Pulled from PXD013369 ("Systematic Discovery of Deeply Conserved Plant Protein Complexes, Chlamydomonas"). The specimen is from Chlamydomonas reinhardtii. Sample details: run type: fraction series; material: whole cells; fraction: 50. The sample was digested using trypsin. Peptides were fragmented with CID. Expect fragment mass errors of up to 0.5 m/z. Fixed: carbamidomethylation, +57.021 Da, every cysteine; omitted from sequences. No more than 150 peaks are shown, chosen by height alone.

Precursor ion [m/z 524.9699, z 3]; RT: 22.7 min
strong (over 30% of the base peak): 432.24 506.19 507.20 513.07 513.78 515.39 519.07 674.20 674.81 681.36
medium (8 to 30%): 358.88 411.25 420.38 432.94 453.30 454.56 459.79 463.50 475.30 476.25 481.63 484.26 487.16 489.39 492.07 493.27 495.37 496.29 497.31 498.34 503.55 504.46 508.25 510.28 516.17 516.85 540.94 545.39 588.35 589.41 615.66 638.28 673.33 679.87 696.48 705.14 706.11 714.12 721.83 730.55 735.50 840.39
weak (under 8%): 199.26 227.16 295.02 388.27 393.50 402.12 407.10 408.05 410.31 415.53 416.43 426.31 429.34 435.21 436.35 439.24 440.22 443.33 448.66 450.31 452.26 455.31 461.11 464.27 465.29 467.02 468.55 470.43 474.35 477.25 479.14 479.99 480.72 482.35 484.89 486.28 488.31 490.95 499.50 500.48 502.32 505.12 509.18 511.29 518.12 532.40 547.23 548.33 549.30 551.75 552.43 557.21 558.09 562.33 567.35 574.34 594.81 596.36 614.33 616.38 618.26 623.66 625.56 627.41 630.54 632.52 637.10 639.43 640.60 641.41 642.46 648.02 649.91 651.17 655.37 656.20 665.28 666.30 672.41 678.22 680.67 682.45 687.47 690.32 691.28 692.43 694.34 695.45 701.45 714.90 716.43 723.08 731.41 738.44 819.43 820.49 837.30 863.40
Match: QVDKLASDKLSLQK, probability 99%
Modified residues: none | Mass error: -0.3 ppm | Share of listed intensity explained: 14% | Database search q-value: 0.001
Marked peaks: y3 388.27, y4 475.30, y5 588.35, y6 716.43, y6²⁺ 358.88, y8²⁺ 459.79, y9²⁺ 495.37, y12²⁺ 673.33, b6 655.37, b9²⁺ 493.27, b4-H2O 453.30, b8-H2O²⁺ 420.38, b13²⁺ or y13-H2O²⁺ 714.12, precursor-H2O³⁺ 519.07, y5 M+1 589.41